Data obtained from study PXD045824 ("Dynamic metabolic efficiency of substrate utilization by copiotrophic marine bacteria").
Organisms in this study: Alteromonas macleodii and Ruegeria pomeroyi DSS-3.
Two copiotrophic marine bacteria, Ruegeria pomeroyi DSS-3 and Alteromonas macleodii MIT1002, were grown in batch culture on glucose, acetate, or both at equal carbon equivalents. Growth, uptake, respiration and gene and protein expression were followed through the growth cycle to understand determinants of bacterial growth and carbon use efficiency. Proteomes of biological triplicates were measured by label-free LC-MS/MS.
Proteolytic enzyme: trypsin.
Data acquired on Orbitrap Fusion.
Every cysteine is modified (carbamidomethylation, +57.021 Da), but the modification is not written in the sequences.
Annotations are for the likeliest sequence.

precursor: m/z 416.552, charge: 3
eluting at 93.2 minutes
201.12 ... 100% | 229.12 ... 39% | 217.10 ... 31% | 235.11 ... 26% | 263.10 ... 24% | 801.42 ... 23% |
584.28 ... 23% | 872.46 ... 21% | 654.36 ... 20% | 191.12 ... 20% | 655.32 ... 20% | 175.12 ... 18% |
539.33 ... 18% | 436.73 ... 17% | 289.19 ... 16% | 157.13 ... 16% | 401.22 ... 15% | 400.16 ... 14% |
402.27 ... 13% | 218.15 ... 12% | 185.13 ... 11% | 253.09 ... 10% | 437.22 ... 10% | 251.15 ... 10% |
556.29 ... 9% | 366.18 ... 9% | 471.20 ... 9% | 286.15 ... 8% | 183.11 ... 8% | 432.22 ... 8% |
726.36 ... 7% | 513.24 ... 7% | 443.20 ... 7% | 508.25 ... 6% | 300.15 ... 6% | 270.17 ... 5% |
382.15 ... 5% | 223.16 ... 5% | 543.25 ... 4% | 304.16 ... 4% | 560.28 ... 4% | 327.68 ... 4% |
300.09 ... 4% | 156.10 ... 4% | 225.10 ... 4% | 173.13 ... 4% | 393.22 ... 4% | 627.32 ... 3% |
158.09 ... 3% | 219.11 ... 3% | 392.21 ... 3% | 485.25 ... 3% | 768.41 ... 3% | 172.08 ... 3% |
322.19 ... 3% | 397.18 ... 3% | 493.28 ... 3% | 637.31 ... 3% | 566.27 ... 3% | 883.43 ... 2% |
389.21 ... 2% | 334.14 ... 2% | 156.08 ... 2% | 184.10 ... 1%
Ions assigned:
  218.15 y2 +AK
  289.19 y3 +A
  402.27 y4 +L
  539.33 y5 +H
  270.17 y5^2
  654.36 y6 +D
  327.68 y6^2
  801.42 y7 +F
  401.22 y7^2
  872.46 y8 +A
  436.73 y8^2
  493.28 y9^2 +L
  263.10 b2 +FD
  201.12 y2-17
  392.21 y7-18^2
  235.11 a2
  157.13 internal LA-28
  185.13 internal LA
  191.12 internal AF-28
  219.11 internal AF
  223.16 internal HL-28
  225.10 internal DH-28
  229.12 internal DL
  251.15 internal HL
  253.09 internal DH
  300.15 internal DLA
  322.19 internal HLA
  334.14 internal AFD
  366.18 internal DHL
  393.22 internal HLAA
  400.16 internal FDH
  471.20 internal AFDH
  513.24 internal FDHL
Possible sequences:
1. FDLAFDHLAAK: 99%
Modified residues: none | Formula: C59H86N14O16 | Theoretical neutral mass: 1246.6346 Da | Share of listed intensity explained: 69% | Backbone bonds with an ion: 8 of 10 | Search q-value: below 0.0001 | Protein: Outer membrane protein assembly factor BamD (bamD, Q5LU52) | Position in protein: 168-178 | Precursor neutral mass: 1246.634 Da | Order not shown by the fragments: F1-D2, A10-K11